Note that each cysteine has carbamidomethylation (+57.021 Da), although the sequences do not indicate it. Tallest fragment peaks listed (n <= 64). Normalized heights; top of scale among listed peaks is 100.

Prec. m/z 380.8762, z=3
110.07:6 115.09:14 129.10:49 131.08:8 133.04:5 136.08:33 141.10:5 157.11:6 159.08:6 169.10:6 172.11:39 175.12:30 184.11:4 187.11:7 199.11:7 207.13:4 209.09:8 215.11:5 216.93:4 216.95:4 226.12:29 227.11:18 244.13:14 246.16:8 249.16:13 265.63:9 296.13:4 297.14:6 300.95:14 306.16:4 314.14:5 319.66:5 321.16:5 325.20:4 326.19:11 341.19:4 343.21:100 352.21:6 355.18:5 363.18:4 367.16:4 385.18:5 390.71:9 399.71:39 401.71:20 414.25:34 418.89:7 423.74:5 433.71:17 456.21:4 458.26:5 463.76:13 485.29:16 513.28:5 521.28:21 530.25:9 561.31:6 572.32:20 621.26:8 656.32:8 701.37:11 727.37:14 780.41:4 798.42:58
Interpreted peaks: 131.08 = int SA-CO, 141.10 = int AP-CO, 157.11 = y1-H2O, 159.08 = int SA, 169.10 = int AP, 172.11 = y3++, 175.12 = y1, 187.11 = a2, 199.11 = int PE-CO, 209.09 = int PE-H2O, 215.11 = b2, 227.11 = int PE, 244.13 = int DK, 246.16 = y2, 296.13 = int PES-H2O, 314.14 = int PES, 319.66 = b6-H2O++, 325.20 = y3-H2O, 326.19 = y3-NH3, 341.19 = int DKP, 343.21 = y3, 385.18 = int PESA, 390.71 = y8-H2O++, 399.71 = y8++, 414.25 = y4, 463.76 = y9++, 485.29 = y5, 521.28 = y10++, 572.32 = y6, 701.37 = y7, 727.37 = b7, 780.41 = y8-H2O, 798.42 = y8
ID: VDKPESAAPAR - 0.99
Molecular formula: C48H81N15O17
Theoretical neutral mass: 1139.5935 Da
Intensity explained: 63%
Organism: Carnobacterium divergens
Observed mass: 1139.607 Da
Stretches of unproven order: none

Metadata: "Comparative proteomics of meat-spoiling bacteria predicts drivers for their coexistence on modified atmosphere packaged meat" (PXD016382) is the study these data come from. Sample conditions: material: bacterial cells; medium: meat simulation medium; time: exponential growth phase. The proteins had been digested by trypsin. Instrument used: Q Exactive HF-X. Fragmentation used: HCD.